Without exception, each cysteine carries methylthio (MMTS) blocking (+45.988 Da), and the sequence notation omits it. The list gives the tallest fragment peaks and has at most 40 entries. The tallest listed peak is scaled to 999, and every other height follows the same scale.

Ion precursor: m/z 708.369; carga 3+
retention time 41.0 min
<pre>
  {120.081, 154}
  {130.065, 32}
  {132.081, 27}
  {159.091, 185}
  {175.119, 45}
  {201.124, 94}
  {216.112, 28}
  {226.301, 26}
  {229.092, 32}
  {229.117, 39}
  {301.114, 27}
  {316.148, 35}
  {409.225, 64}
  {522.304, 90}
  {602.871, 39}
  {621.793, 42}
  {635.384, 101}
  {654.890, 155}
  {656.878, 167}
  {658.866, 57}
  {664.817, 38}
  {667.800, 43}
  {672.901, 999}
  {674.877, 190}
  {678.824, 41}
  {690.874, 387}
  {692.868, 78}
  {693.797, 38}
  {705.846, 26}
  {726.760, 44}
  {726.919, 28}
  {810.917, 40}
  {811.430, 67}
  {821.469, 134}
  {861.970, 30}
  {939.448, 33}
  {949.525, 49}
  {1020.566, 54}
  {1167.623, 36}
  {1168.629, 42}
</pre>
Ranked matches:
1. DLSLNNDAIFAQWLLYAR (0.99)
Mods: none | Formula: C98H147N25O28 | Calculated mass: 2122.0847 Da | Explained intensity: 31% | Cleavages seen: 10 of 17 | Precursor neutral mass: 2122.085 Da | Stretches of unproven order: D1-L2, L4-I9, Y16-A17
Explained peaks:
- immonium W, 159.09
- immonium F, 120.08
- y6+, 821.47
- y5+, 635.38
- a2+, 201.12
- y4+, 522.30
- y3+, 409.23
- y8+, 1020.57
- y7+, 949.53
- y1+, 175.12
- y9+ 13C, 1168.63
- b2+, 229.12
- y9+, 1167.62
- b3+, 316.15
- b9-NH3+, 939.45
- int. NDA, 301.11

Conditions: Proteins were cut into peptides with trypsin. MS instrument: Orbitrap Exploris 480 | fragmentation: HCD.